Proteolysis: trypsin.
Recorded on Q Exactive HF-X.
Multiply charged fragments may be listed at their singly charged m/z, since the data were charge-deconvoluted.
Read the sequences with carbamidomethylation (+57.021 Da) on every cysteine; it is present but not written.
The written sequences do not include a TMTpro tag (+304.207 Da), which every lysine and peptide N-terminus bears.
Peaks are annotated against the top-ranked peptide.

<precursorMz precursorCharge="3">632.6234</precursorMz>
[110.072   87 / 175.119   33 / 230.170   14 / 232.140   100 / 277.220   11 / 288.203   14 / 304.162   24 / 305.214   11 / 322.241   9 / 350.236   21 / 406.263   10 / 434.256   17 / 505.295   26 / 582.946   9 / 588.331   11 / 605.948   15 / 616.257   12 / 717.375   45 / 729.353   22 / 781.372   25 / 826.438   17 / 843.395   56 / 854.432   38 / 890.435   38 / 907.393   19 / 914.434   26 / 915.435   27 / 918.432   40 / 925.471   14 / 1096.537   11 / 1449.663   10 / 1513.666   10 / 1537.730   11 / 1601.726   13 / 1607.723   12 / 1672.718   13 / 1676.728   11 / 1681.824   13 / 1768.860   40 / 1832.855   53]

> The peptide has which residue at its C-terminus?
Residue: arginine (R).

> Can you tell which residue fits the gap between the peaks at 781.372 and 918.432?
Gap: 137.060 | Match: histidine (H) | Residue mass: 137.059

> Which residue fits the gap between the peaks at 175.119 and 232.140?
Gap: 57.021 | Match: glycine (G) | Residue mass: 57.021

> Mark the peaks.
- y1, 175.119
- y2, 232.140
- y8, 907.393
- b1, 434.256
- b2, 505.295
- b4, 781.372
- b5, 918.432
- y7-CH4SO, 729.353
- y8-CH4SO, 843.395
- y9-CH4SO, 914.434
- b3-CH4SO, 588.331
- b4-CH4SO, 717.375
- b5-CH4SO, 854.432
- b6-CH4SO, 925.471
- b8-CH4SO, 1096.537
- a1, 406.263
- a5, 890.435
- imm(H), 110.072
- tag ion, 305.214
- y9-CH4SO isotope, 915.435

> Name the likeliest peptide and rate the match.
{"EAM(ox)EHANGM(ox)ELDGR": "secure, 99%"}

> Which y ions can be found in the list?
y1, y2 and y8.

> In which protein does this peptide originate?
Transformer-2 protein homolog alpha (TRA2A, A0A9F3VZ44), residues 176 to 189.